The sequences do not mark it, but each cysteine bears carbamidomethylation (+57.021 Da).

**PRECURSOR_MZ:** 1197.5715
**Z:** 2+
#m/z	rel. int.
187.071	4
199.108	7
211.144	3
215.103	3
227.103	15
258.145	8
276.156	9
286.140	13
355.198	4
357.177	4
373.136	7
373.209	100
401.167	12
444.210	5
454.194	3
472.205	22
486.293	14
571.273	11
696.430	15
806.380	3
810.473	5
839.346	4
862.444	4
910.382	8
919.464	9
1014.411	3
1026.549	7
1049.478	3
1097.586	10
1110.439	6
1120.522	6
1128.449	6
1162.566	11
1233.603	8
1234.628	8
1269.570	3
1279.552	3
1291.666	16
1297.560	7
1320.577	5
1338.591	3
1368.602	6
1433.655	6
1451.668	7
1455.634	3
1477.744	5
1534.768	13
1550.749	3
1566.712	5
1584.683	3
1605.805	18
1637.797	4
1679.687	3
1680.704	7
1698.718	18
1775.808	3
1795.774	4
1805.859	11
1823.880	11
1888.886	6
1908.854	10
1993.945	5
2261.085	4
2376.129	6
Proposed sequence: ADVDAVW[+31.9898]AGWGHASENPLLPEK
Est. probability: 90%
Alternatives: nothing close
Mods: dioxidation on W7; Formula: C107H156N28O35; Mass error: -0.1 ppm; Share of listed intensity explained: 73%; Backbone bonds with an ion: 18 of 21; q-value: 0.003; Source protein: Acetyl-CoA carboxylase (ACC1, Q00955); Protein positions: 141-162; Protein's organism: Saccharomyces cerevisiae
Peaks accounted for: 187.071 [b2], 199.108 [int. PE-CO], 211.144 [int. PL], 215.103 [int. DV], 227.103 [int. PE], 258.145 [a3], 276.156 [y2], 286.140 [b3], 355.198 [y3-H2O], 373.209 [y3], 401.167 [b4], 444.210 [a5], 454.194 [b5-H2O], 472.205 [b5], 486.293 [y4], 571.273 [b6], 696.430 [y6], 810.473 [y7], 1026.549 [y9], 1097.586 [y10], 1269.570 [a12], 1279.552 [b12-H2O], 1291.666 [y12], 1297.560 [b12], 1368.602 [b13], 1455.634 [b14], 1477.744 [y13], 1534.768 [y14], 1584.683 [b15], 1605.805 [y15], 1680.704 [b16-H2O], 1698.718 [b16], 1795.774 [b17], 1805.859 [y16-H2O], 1823.880 [y16], 1908.854 [b18]

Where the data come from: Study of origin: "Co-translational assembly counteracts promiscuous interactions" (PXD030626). The sample under study is from Saccharomyces cerevisiae. The sample: material: affinity pull-down eluate. Digestion: trypsin. MS instrument: Orbitrap Fusion Lumos. Fragment m/z values are singly charged equivalents where a charge could be assigned, and as recorded otherwise.